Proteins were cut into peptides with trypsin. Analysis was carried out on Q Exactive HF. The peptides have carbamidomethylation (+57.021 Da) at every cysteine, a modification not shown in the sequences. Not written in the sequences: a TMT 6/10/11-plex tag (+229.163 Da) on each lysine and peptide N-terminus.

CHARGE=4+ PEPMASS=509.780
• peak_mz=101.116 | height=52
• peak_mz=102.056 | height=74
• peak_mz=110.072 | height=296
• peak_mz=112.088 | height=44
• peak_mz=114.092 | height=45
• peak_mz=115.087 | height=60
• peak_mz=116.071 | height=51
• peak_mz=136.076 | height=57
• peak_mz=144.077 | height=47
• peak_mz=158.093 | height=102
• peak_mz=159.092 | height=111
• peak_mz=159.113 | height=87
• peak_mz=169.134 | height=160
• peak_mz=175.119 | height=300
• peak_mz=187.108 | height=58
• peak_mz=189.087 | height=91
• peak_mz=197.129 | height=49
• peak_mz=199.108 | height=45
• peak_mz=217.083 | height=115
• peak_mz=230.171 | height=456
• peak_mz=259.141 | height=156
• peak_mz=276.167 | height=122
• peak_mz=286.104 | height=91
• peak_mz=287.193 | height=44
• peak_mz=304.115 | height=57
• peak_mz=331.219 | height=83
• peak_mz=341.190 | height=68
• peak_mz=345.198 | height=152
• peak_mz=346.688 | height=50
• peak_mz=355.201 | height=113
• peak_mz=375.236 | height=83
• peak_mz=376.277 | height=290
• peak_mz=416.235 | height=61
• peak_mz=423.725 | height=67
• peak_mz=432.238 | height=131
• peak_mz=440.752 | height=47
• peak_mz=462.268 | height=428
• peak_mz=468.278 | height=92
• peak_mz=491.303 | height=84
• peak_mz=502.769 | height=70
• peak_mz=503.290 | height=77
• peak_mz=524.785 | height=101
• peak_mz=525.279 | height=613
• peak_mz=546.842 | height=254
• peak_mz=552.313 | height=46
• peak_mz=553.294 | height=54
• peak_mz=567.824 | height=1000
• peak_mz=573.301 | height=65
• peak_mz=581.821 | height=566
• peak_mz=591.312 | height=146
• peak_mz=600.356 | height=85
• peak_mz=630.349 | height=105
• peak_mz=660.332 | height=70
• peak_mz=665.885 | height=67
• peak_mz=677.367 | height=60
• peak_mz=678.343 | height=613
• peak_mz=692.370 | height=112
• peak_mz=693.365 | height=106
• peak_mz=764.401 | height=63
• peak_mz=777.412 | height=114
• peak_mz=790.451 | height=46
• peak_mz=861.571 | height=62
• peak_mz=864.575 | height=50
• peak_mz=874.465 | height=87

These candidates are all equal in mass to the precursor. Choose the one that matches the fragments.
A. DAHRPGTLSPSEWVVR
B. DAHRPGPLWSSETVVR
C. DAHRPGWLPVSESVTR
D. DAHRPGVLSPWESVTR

Candidate C. A count of matched b and y ions gives 6 for A, 8 for B, 16 for C and 12 for D.

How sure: 99%
Matched peaks:
175.12  y(1)
276.17  y(2)
375.24  y(3)
462.27  y(4)
591.31  y(5)
678.34  y(6)
777.41  y(7)
874.47  y(8)
345.20  b(1)
416.24  b(2)
553.29  b(3)
355.20  b(4)²⁺
432.24  b(6)²⁺
525.28  b(7)²⁺
581.82  b(8)²⁺
630.35  b(9)²⁺
158.09  y(1)-NH3
259.14  y(2)-NH3
573.30  y(5)-H2O
660.33  y(6)-H2O
692.37  b(4)-NH3
346.69  b(4)-NH3²⁺
423.73  b(6)-NH3²⁺
159.11  int. VS-CO
169.13  int. PV-CO
187.11  int. VS
189.09  int. SE-CO
197.13  int. PV
217.08  int. SE
286.10  int. SES-H2O
304.12  int. SES
102.06  immonium E
110.07  immonium H
112.09  immonium R-NH3
159.09  immonium W
230.17  whole tag